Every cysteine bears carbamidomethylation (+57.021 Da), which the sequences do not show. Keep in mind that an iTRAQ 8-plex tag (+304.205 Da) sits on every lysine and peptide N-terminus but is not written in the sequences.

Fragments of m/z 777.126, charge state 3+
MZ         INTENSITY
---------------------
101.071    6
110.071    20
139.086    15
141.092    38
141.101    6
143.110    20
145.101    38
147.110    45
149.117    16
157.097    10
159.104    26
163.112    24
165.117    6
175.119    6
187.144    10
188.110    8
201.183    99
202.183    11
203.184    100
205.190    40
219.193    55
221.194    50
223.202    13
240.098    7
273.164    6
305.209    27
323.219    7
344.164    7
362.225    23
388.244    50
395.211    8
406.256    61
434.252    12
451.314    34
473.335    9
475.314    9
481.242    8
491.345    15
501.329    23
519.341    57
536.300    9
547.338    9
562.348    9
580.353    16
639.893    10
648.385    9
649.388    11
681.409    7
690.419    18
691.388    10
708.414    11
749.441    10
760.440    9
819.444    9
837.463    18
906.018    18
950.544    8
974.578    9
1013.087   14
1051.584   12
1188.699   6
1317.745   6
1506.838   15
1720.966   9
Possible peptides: {"TLPTKETIEQEK": "99%"}
Elemental formula: C82[13C]21H177N24[15N]3O32 | Monoisotopic mass: 2328.3669 Da | Explained intensity: 30% | Bond coverage: 8 of 11 | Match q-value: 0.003 | Protein's organism: Capra hircus | Peptide ends: one end was not made by the enzyme | Order taken from the database: P3-E6
Annotated peaks: immonium Q 101.07 | intact tag 305.21 | b1 406.26 | y1 451.31 | a2 491.35 | b2-H2O 501.33 | b2 519.34 | y2-H2O 562.35 | y2 580.35 | b6^2+ 639.89 | b7-H2O^2+ 681.41 | b7^2+ 690.42 | y3-NH3 691.39 | y3 708.41 | int(PTKE) 760.44 | y4-H2O 819.44 | y4 837.46 | y10^2+ 906.02 | y5 950.54 | int(PTKETI) 974.58 | y6 1051.58

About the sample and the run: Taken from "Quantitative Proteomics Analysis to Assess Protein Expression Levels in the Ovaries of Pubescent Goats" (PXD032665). The analysed material came from Capra hircus. Sample details: strain: Anhui white goat; material: ovary; itraq mix: prepubertal and pubertal ovaries. Proteins were digested with trypsin. The mass spectrometer was Q Exactive HF.